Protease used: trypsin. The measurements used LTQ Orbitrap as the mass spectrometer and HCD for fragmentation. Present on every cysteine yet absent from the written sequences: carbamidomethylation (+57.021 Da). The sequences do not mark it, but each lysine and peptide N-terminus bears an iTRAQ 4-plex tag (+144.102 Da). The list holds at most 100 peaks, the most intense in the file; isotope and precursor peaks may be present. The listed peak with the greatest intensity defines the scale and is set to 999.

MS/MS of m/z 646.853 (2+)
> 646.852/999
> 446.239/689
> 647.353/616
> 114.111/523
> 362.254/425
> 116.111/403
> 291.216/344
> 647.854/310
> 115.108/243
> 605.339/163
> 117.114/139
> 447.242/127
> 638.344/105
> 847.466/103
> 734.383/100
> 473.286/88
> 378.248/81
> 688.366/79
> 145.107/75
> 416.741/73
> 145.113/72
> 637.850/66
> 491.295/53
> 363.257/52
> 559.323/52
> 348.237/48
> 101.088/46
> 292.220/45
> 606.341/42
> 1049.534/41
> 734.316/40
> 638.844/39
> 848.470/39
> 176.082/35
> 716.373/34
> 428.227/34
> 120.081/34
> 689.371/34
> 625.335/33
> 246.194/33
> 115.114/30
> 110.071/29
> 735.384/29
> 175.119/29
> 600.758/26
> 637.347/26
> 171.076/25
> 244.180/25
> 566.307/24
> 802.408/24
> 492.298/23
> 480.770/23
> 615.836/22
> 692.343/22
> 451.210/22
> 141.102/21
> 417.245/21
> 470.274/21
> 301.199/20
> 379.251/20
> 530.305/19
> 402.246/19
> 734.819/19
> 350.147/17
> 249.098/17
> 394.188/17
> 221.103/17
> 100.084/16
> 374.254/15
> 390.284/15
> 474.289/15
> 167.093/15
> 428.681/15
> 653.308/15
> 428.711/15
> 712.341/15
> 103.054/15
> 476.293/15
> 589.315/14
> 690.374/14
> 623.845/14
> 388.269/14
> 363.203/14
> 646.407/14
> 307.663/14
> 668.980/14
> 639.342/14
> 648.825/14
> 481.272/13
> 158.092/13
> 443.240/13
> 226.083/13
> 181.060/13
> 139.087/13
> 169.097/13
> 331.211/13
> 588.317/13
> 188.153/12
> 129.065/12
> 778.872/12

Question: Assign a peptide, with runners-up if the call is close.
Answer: VSDLENEAK (very high)

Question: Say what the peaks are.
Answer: 291.22 = y1+ +K; 362.25 = y2+ +A; 491.30 = y3+ +E; 605.34 = y4+ +N; 734.38 = y5+ +E; 847.47 = y6+ +L; 1049.53 = y8+ +SD; 244.18 = b1+ +V; 331.21 = b2+ +S; 446.24 = b3+ +D; 559.32 = b4+ +L; 688.37 = b5+ +E; 802.41 = b6+ +N; 473.29 = y3-H2O+; 588.32 = y4-NH3+; 716.37 = y5-H2O+; 428.23 = b3-H2O+; 637.85 = precursor-H2O++; 638.34 = precursor-NH3++; 646.85 = precursor++; 114.11 = reporter ion; 115.11 = reporter ion; 115.11 = reporter ion; 116.11 = reporter ion; 117.11 = reporter ion; 292.22 = y1+ M+1; 363.26 = y2+ M+1; 447.24 = b3+ M+1; 474.29 = y3-H2O+ M+1; 492.30 = y3+ M+1; 606.34 = y4+ M+1; 638.84 = precursor-NH3++ M+1; 639.34 = precursor-NH3++ M+2; 647.35 = precursor++ M+1; 647.85 = precursor++ M+2; 689.37 = b5+ M+1; 690.37 = b5+ M+2; 735.38 = y5+ M+1; 848.47 = y6+ M+1

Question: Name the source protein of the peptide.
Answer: Laminin subunit gamma-1 (LAMC1, P11047), residues 1558 to 1566.

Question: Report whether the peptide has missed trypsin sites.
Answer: Zero missed sites.

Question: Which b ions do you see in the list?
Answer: b1, b2, b3, b4, b5 and b6.